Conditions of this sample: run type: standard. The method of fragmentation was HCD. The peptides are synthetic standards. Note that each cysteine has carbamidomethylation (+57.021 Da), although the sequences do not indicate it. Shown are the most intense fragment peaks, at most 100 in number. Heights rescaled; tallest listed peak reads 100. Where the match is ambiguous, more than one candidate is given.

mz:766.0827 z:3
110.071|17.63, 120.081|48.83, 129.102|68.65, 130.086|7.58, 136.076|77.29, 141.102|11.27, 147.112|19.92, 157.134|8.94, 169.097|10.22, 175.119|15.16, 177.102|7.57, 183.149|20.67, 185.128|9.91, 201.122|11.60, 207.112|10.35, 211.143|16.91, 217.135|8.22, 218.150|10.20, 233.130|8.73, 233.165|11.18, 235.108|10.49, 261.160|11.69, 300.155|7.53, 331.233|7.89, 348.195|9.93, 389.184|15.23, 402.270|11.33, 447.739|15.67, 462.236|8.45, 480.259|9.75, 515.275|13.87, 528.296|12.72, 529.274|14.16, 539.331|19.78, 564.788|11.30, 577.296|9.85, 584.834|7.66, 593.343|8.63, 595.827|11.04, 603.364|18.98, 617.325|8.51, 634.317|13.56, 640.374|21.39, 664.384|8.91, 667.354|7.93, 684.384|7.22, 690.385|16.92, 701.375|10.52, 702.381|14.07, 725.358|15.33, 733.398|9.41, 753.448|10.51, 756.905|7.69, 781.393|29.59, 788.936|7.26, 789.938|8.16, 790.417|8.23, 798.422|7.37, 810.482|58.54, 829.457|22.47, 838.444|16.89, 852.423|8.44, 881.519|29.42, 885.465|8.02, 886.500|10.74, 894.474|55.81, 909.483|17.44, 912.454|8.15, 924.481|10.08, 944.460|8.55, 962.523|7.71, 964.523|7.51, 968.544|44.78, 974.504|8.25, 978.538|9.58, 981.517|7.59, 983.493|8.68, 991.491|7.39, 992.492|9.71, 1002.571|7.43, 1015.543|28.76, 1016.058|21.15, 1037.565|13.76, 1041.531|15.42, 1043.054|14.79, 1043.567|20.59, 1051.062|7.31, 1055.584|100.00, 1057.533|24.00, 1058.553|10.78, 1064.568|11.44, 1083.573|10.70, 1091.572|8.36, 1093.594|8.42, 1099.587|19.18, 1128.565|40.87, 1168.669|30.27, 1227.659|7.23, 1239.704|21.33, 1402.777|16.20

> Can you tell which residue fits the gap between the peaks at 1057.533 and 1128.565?
It works out to 71.032, which fits alanine (A) (residue mass 71.037).

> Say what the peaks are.
147.112 -> y1, 218.150 -> y2, 331.233 -> y3, 402.270 -> y4, 539.331 -> y5, 640.374 -> y6, 810.482 -> y8, 881.519 -> y9, 968.544 -> y10, 1055.584 -> y11, 528.296 -> y11^2, 1168.669 -> y12, 584.834 -> y12^2, 1239.704 -> y13, 1402.777 -> y14, 462.236 -> b4, 634.317 -> b6, 781.393 -> b7, 894.474 -> b8, 447.739 -> b8^2, 1057.533 -> b9, 529.274 -> b9^2, 1128.565 -> b10, 564.788 -> b10^2, 983.493 -> b19^2, 129.102 -> y1-H2O, 130.086 -> y1-NH3, 201.122 -> y2-NH3, 1037.565 -> y11-H2O, 909.483 -> y18-NH3^2, 974.504 -> b19-H2O^2, 177.102 -> a2, 157.134 -> int AI-CO, 185.128 -> int AI, 207.112 -> int YA-CO, 233.165 -> int FL-CO, 235.108 -> int YA, 261.160 -> int FL, 110.071 -> imm(H), 120.081 -> imm(F), 136.076 -> imm(Y)

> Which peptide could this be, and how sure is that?
GFKETAFLYAISSAGLTHALAK
How sure: confident
Not ruled out: n/a

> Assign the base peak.
The identity of the m/z 1055.584 peak is y11: the last 11 residues (SSAGLTHALAK), charge 1+.

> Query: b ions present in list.
b4, b6, b7, b8, b9, b10 and b19.

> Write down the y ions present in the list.
y1, y2, y3, y4, y5, y6, y8, y9, y10, y11, y12, y13 and y14.